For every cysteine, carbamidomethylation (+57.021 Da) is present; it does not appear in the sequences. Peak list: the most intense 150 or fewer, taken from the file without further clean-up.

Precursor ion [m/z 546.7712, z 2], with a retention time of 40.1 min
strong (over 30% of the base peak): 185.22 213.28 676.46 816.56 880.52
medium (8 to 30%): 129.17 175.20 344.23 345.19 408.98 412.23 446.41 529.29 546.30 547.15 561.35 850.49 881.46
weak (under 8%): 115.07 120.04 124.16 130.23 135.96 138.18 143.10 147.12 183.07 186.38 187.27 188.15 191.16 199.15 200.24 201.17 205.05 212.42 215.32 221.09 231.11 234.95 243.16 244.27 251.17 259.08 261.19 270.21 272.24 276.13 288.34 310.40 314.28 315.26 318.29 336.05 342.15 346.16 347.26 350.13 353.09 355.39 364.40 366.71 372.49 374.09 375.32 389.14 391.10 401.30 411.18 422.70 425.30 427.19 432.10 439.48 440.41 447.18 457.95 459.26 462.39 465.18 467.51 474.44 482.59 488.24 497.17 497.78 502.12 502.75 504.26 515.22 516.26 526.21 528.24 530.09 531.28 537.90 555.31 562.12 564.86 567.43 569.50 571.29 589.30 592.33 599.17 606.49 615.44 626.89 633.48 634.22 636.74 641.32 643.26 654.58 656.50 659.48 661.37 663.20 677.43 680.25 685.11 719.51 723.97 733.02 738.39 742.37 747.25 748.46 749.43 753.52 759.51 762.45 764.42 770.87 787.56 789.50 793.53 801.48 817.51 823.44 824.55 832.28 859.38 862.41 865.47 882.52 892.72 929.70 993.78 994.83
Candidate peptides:
1. VLGM[Oxidation]DDASIR, near certain, 99%
Precursor error: -0.2 ppm
Share of listed intensity explained: 36%
Bonds covered: 8 of 9
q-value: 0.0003
Fragment assignments: 880.52 is y8 | 185.22 is a2 | 676.46 is y6 | 213.28 is b2 | 881.46 is y8 M+1 | 446.41 is y4 | 561.35 is y5 | 175.20 is y1 | 412.23 is y7 2+ | 375.32 is y3 | 677.43 is y6 M+1 | 823.44 is y7 | 288.34 is y2 | 824.55 is y7 M+1

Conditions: Proteolytic enzyme: trypsin. The data were collected using HCD fragmentation. Low-resolution MS/MS; allow 0.5 m/z on fragment masses.